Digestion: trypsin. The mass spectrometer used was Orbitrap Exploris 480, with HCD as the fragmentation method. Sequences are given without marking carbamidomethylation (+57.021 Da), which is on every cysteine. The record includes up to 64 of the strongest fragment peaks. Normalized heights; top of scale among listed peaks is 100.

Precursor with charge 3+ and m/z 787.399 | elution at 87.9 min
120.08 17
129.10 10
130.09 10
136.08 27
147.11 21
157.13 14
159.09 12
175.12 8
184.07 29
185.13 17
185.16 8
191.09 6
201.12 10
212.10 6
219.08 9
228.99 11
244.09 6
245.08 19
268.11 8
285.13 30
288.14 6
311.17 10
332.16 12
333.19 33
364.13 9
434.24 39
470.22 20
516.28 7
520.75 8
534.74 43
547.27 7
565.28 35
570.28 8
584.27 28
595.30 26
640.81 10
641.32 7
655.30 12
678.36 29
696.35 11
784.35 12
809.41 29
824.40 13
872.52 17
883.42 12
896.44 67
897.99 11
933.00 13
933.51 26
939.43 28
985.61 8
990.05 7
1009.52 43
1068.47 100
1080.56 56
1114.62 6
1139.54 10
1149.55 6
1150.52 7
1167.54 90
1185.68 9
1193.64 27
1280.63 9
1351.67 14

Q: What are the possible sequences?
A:
1. FHPNVTQDEVIALSMIMTWK (99%)

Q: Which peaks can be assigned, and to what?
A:
120.08  F immonium
129.10  y1-H2O
130.09  y1-NH3
147.11  y1
157.13  int IA-CO
159.09  W immonium
185.13  int IA
191.09  int SM-CO
201.12  int VT
212.10  int PN
219.08  int SM
244.09  int QD
245.08  int DE
285.13  b2
288.14  int TW
311.17  int PNV
332.16  int LSM
333.19  y2
434.24  y3
470.22  b8^2+
534.74  b9^2+
547.27  y4-H2O
565.28  y4
584.27  b10^2+
595.30  b5
640.81  b11^2+
655.30  int PNVTQD
678.36  y5
696.35  b6
809.41  y6
824.40  b7
896.44  y7
939.43  b8
1009.52  y8
1068.47  b9
1080.56  y9
1139.54  a10
1150.52  b10-NH3
1167.54  b10
1193.64  y10
1280.63  b11
1351.67  b12

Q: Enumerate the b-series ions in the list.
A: b2, b5, b6, b7, b8, b9, b10, b11 and b12.

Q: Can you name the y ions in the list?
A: y1, y2, y3, y4, y5, y6, y7, y8, y9 and y10.

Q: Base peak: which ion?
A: Ion b9 is the peak at m/z 1068.47: the first 9 residues (FHPNVTQDE), charge 1+.